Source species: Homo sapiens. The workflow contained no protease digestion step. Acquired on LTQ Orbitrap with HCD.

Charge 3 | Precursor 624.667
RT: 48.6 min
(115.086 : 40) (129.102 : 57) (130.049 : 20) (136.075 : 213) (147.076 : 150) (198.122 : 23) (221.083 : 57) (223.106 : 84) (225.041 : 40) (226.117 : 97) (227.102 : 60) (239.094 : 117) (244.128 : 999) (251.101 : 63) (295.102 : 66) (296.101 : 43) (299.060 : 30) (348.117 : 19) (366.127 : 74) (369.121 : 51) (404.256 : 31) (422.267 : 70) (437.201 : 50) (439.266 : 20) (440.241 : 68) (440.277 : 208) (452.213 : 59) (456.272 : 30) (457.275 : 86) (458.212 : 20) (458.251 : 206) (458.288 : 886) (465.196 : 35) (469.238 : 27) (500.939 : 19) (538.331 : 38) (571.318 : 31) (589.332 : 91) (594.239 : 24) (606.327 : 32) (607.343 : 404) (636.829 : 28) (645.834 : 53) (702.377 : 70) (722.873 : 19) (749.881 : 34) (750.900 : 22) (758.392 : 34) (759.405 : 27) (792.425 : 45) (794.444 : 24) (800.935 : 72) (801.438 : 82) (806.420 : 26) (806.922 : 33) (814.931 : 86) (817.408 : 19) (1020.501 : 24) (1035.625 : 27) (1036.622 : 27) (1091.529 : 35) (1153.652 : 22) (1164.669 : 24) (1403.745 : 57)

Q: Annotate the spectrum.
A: y1-NH3+ at 130.049 | imm(Y) at 136.075 | y1+ at 147.076 | a2+ at 223.106 | y2-H2O+ at 226.117 | y2-NH3+ at 227.102 | y2+ at 244.128 | b2+ at 251.101 | b3-H2O+ at 348.117 | b3+ at 366.127 | a4+ at 437.201 | y4-NH3+ at 452.213 | b4+ at 465.196 | y4+ at 469.238 | b5+ at 594.239 | b12-H2O++ at 636.829 | b12++ at 645.834 | b13++ at 702.377 | b14++ at 750.900 | b15-NH3++ at 806.420 | b15-NH3++ isotope at 806.922 | b15++ at 814.931 | b7-H2O+ at 817.408 | b9+ at 1020.501 | b10+ at 1091.529 | b13+ at 1403.745

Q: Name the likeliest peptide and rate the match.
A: {"YSDVEKLNAAKALPQPQ": 0.99}

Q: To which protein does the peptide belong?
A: Hemopexin (HPX, P02790), residues 436 to 452.

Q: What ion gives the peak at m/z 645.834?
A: m/z 645.834 is b12++: the first 12 residues (YSDVEKLNAAKA), charge 2+.

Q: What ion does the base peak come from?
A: m/z 244.128, ion y2+, the last 2 residues (PQ), charge 1+.

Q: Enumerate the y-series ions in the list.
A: y1, y2 and y4.